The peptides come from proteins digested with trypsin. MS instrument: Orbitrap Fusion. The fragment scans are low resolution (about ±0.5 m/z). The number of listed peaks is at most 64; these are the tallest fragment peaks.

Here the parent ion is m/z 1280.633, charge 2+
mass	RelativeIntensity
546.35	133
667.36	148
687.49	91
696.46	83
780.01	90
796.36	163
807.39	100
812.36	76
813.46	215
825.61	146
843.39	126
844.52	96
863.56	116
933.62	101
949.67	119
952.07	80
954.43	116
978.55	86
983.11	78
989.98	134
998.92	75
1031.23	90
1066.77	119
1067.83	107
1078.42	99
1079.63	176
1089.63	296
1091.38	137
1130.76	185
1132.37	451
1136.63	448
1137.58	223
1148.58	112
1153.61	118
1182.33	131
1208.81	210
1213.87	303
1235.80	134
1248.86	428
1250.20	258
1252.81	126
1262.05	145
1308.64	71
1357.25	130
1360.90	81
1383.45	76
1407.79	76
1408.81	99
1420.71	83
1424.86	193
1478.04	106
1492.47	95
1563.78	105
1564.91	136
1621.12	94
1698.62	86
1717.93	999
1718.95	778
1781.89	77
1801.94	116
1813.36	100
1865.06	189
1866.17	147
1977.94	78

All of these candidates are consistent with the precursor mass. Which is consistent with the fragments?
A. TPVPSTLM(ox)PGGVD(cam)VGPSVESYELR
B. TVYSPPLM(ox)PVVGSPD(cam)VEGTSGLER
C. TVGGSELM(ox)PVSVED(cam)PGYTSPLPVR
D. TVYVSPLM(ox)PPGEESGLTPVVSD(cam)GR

The peptide is TPVPSTLM(ox)PGGVD(cam)VGPSVESYELR (A). The number of matched b and y ions is 17 for A, 2 for B, 2 for C and 0 for D.

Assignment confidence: highly likely
Peak assignments: 667.36 is y5+, 796.36 is y6+, 1079.63 is y9+, 1136.63 is y10+, 1235.80 is y11+, 1407.79 is y12+, 1563.78 is y14+, 1717.93 is y16+, 1865.06 is y17+, 1977.94 is y18+, 1132.37 is y21++, 696.46 is b7+, 843.39 is b8+, 1153.61 is b12+, 1424.86 is b14+, 825.61 is b8-H2O+, 1308.64 is b13-NH3+, 1137.58 is y10+ 13C, 1718.95 is y16+ 13C, 1866.17 is y17+ 13C